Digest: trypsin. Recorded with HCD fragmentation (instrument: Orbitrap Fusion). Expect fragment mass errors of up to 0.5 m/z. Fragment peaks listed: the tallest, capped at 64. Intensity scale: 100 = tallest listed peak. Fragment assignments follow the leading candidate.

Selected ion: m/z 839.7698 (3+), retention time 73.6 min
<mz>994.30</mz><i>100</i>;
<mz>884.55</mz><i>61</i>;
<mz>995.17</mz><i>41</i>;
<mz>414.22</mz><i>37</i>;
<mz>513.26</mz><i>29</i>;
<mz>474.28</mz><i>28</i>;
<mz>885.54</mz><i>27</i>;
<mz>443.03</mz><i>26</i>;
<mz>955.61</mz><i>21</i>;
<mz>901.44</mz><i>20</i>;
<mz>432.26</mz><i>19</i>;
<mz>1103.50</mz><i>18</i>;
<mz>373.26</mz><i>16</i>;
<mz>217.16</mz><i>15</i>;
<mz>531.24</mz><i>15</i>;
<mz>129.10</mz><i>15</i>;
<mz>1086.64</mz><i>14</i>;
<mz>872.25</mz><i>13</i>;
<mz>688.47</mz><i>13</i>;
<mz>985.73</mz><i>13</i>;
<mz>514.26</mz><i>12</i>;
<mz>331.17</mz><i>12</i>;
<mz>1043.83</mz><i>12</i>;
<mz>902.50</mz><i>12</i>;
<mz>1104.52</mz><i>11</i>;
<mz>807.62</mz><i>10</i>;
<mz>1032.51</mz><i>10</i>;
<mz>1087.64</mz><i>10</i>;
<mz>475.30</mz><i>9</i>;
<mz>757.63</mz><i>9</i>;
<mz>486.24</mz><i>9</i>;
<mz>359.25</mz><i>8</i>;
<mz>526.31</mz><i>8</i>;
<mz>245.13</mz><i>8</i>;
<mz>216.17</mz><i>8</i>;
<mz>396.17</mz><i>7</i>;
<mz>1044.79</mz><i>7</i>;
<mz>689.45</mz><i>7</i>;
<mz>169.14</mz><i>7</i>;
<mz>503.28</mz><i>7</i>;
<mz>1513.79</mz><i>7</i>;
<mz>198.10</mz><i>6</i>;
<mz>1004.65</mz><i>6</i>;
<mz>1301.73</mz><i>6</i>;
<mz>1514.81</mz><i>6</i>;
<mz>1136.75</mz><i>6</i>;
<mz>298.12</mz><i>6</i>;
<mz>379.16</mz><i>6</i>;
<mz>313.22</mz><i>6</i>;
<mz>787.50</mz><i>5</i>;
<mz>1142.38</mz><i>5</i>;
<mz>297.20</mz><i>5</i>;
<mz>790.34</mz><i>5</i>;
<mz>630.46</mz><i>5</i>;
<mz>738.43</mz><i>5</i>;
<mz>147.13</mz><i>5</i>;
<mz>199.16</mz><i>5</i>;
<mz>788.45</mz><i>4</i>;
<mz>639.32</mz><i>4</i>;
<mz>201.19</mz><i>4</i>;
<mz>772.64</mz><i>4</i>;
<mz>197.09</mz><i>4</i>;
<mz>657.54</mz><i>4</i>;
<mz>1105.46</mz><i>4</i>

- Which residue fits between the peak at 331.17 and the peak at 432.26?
  Gap: 101.09 | Match: threonine (T) | Residue mass: 101.05

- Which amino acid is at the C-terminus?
  Residue: lysine (K).

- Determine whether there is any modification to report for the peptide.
  None.

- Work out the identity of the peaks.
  [(147.13, "y1 +K"), (359.25, "y3 +LV"), (474.28, "y4 +D"), (688.47, "y6 +TI"), (787.50, "y7 +V"), (884.55, "y8 +P"), (443.03, "y8^2"), (955.61, "y9 +A"), (1086.64, "y10 +M"), (1513.79, "y14"), (757.63, "y14^2"), (872.25, "y16^2 +KT"), (994.30, "y18^2 +PF"), (1043.83, "y19^2 +V"), (217.16, "b2 +TD"), (331.17, "b3 +N"), (432.26, "b4 +T"), (531.24, "b5 +V"), (1004.65, "b9"), (1136.75, "b21^2"), (129.10, "y1-18"), (313.22, "b3-18"), (414.22, "b4-18"), (513.26, "b5-18"), (475.30, "y4+i"), (689.45, "y6+i"), (885.54, "y8+i"), (1087.64, "y10+i"), (1514.81, "y14+i")]

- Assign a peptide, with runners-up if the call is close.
  #1 TDNTVPFKTPSNEMAPVTIDLVK, near certain